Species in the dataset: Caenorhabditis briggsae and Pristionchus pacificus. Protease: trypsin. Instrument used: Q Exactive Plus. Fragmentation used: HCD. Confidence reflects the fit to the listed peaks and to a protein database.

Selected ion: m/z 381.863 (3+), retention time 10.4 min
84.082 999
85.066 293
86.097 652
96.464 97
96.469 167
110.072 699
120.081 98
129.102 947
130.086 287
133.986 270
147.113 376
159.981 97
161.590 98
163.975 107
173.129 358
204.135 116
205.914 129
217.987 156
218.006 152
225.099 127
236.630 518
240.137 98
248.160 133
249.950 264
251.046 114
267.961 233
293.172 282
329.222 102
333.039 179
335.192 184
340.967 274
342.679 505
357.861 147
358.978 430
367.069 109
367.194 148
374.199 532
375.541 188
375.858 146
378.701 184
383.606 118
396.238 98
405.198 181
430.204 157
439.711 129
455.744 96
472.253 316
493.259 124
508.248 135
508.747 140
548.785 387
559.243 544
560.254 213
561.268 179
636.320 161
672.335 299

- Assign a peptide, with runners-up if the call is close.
  TRGDEIHSTK
Posterior probability: 0.99

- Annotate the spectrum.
  84.082 [imm K-NH3], 129.102 [y1-H2O], 110.072 [imm H], 86.097 [imm L/I], 559.243 [b5], 236.630 [y4²⁺], 147.113 [y1], 472.253 [y4], 672.335 [b6], 130.086 [y1-NH3], 293.172 [y5²⁺], 335.192 [y3], 405.198 [b7²⁺], 430.204 [b4], 375.858 [p-H2O³⁺], 248.160 [y2], 439.711 [b8-H2O²⁺]

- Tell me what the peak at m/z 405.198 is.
  That peak, m/z 405.198, is b7²⁺: the first 7 residues (TRGDEIH), charge 2+.

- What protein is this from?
  Fibronectin type-III domain-containing protein (WBGene00107389, A0A8R1UDF7, Pristionchus pacificus), residues 4004 to 4013.

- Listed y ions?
  y1, y2, y3, y4 and y5.

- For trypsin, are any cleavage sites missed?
  It contains 1, located after R2.